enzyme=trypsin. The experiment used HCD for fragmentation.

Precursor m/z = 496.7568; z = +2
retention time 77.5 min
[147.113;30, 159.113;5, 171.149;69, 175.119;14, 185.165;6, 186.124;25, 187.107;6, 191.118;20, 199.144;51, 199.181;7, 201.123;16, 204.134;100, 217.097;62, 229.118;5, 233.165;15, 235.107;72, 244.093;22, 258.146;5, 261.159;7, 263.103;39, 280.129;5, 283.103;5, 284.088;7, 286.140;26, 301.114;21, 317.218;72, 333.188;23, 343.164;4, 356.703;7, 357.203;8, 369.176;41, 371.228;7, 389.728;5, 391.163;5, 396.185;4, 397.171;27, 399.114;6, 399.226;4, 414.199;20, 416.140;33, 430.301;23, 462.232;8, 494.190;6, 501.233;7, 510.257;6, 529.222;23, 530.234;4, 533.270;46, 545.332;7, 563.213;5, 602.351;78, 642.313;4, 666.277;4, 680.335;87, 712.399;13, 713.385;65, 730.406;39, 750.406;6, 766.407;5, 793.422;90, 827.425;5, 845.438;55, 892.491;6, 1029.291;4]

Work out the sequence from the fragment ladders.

Precursor m/z 496.7568, charge 2+, neutral mass 991.499 Da.

Start at 19.018 (water plus a proton) and follow the y series from the C-terminus:
y1 147.113: +128.095 = K
y2 204.134: +57.021 = G
y3 317.218: +113.084 = L/I
y4 430.301: +113.083 = L/I
y5 545.332: +115.031 = D
y6 602.351: +57.019 = G
y7 730.406: +128.055 = Q
y8 845.438: +115.032 = D
Last y ion to whole peptide (MH+): 147.07 = F

b ions read from the N-terminal end; the starting point is a proton (1.007):
b2 263.103: +262.096 = a gap consistent with D + F, or M + M
b3 391.163: +128.060 = Q
b5 563.213: +172.050 = a gap consistent with D + G

FDQGDIIGK matches; calculated mass 991.497 Da. The mass differences alone cannot distinguish L from I.

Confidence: near certain
Ions assigned:
- y1, 147.113
- y2-H2O, 186.124
- y2-NH3, 187.107
- internal DI-CO, 201.123
- y2, 204.134
- internal DI, 229.118
- a2, 235.107
- internal DQ, 244.093
- b2, 263.103
- internal GDI, 286.140
- internal DQG, 301.114
- y3, 317.218
- y7-H2O++, 356.703
- b3, 391.163
- internal GDII, 399.226
- internal QGDI, 414.199
- internal DQGD, 416.140
- y4, 430.301
- y5, 545.332
- b5, 563.213
- y6, 602.351
- y7-H2O, 712.399
- y7-NH3, 713.385
- y7, 730.406
- y8-H2O, 827.425
- y8, 845.438
Likely also present: VVIFAEGTR, 2+, precursor 496.28. Ions: y1 175.119, b2 199.144, y3 333.188, y4 462.232, y5 533.270, y6 680.335, y7 793.422, y8 892.491